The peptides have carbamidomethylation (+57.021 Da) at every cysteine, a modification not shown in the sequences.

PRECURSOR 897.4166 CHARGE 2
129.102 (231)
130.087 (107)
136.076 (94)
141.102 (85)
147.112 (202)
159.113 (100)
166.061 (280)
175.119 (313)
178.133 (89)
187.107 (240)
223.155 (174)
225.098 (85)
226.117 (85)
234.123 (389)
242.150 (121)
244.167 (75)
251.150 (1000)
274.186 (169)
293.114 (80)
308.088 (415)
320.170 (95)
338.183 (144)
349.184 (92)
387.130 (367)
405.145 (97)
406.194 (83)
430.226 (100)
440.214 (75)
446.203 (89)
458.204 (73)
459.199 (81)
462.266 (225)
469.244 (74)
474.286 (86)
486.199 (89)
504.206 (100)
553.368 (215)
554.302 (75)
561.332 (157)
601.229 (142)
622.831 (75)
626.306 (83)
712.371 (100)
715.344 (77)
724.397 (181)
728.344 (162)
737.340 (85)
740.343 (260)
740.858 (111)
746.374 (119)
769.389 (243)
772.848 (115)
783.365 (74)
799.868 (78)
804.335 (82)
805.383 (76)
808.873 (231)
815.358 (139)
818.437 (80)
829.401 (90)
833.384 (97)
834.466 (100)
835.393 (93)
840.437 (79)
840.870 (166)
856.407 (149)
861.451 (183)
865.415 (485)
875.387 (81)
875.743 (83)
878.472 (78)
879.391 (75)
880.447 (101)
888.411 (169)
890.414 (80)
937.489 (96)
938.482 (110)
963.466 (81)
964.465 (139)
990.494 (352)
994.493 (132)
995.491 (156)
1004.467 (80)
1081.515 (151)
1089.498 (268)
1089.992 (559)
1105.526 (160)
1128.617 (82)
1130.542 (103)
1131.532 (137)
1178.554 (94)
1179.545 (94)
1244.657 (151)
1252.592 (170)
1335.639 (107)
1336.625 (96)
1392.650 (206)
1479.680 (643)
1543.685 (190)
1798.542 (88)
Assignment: LHSGM[Oxidation]FDEHYVLSSR 99%
Modifications: oxidation on M5
Elemental formula: C78H116N22O25S
Calculated monoisotopic mass: 1792.8203 Da
Error: -0.9 ppm
Matched intensity: 35%
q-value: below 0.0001
Organism: Danio rerio
Precursor neutral mass: 1792.819 Da
Fragment ions:
| m/z | ion |
|---|---|
| 136.08 | imm Y |
| 175.12 | y1 |
| 223.16 | a2 |
| 251.15 | b2 |
| 320.17 | b3-H2O |
| 338.18 | b3 |
| 349.18 | y3 |
| 462.27 | y4 |
| 561.33 | y5 |
| 724.40 | y6 |
| 804.34 | b7 |
| 808.87 | y14-CH4SO^2 |
| 840.87 | y14^2 |
| 861.45 | y7 |
| 865.42 | prec-CH4SO^2 |
| 888.41 | prec-H2O^2 |
| 990.49 | y8 |
| 1105.53 | y9 |
| 1252.59 | y10 |
| 1392.65 | y12-CH4SO |
| 1479.68 | y13-CH4SO |
| 1543.69 | y13 |

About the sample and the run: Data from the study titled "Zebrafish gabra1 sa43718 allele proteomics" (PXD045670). The sample was sourced from Danio rerio. Experimental condition: material: whole brain homogenate. The protease here was trypsin. Analysis was carried out on Q Exactive.